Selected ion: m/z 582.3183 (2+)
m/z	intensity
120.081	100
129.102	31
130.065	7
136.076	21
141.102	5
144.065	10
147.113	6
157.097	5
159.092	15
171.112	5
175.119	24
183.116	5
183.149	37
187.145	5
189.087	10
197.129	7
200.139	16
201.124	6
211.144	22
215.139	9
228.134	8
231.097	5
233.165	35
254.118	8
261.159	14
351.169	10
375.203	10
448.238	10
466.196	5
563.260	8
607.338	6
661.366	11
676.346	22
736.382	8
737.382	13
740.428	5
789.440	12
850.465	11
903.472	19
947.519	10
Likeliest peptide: FLNILDC[Carbamidomethyl]IR
Est. probability: 99%
Alternative assignments: none
Mods: carbamidomethylation on C7
Chemical formula: C52H86N14O14S
Calculated monoisotopic mass: 1162.6169 Da
Precursor mass error: +4.4 ppm
Backbone bonds with an ion: 6 of 8
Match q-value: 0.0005
Stretches of unproven order: F1-L2, C7-I8
Fragment annotation:
120.081	100	immonium F
129.102	31	n/a
130.065	7	n/a
136.076	21	n/a
141.102	5	n/a
144.065	10	n/a
147.113	6	n/a
157.097	5	n/a
159.092	15	n/a
171.112	5	n/a
175.119	24	y1
183.116	5	n/a
183.149	37	n/a
187.145	5	n/a
189.087	10	n/a
197.129	7	n/a
200.139	16	int. LN-CO
201.124	6	n/a
211.144	22	n/a
215.139	9	n/a
228.134	8	int. LN
231.097	5	n/a
233.165	35	a2
254.118	8	n/a
261.159	14	b2
351.169	10	n/a
375.203	10	b3
448.238	10	y3
466.196	5	n/a
563.260	8	y4
607.338	6	n/a
661.366	11	n/a
676.346	22	y5
736.382	8	n/a
737.382	13	n/a
740.428	5	n/a
789.440	12	n/a
850.465	11	n/a
903.472	19	y7
947.519	10	n/a

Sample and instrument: The peptides come from proteins digested with trypsin. Spectra were recorded on Q Exactive HF using HCD fragmentation.